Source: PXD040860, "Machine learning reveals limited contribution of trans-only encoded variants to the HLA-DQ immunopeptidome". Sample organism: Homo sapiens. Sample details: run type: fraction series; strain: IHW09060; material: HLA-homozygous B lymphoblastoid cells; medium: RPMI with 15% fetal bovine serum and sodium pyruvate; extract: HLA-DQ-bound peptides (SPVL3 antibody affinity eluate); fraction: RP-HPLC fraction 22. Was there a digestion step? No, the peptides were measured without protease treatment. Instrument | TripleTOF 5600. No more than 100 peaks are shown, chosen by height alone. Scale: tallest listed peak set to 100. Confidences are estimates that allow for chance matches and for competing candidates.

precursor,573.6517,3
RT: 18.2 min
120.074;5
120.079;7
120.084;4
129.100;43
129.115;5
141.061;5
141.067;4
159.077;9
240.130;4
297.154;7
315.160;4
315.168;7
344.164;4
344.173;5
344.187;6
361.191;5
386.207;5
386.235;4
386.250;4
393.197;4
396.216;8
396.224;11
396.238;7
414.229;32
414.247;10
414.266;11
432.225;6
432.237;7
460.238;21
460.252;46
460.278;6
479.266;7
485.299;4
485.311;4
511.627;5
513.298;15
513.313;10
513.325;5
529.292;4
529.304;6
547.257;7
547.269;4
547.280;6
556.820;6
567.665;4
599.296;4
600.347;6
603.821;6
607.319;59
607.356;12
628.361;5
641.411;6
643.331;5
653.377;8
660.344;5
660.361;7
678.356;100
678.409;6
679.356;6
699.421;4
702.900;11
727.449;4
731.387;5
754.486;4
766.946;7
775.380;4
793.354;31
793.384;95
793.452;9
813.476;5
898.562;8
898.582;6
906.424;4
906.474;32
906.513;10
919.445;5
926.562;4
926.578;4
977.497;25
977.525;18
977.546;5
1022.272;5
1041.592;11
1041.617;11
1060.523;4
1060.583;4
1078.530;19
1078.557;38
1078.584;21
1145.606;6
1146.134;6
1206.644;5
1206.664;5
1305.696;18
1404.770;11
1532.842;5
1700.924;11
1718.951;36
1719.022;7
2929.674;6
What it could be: {"GEKVVKTALDAFGRID": 0.99}
Error: -1.8 ppm
Bond coverage: 12 of 15
Protein's organism: Homo sapiens
Observed mass: 1717.933 Da
Order not fixed by the main ion series: G1-E2, G13-I15
Peak labels:
678.356 y6
793.384 y7
607.319 y5
460.252 y4
1078.557 y10
1718.951 parent
414.229 b4
906.474 y8
977.497 y9
1305.696 y12
513.298 b5
396.224 b4-H2O
1041.592 b10
414.266 KTAL internal
702.900 y13++
1404.770 y13
793.452 b15++
159.077 a2
653.377 y12++
898.562 a9
766.946 y14++
297.154 b3-H2O
432.237 AFGR internal
315.168 b3
120.079 imm(F)
603.821 y11++
556.820 b11++
641.411 b6
679.356 y6 iso1
129.115 imm(R)
1206.644 y11
813.476 b8
511.627 y14+++
386.207 y3-NH3
660.344 y6-H2O
1532.842 y14
1060.523 y10-H2O
926.562 b9
386.235 a4
485.311 a5
775.380 y7-H2O
567.665 parent-H2O+++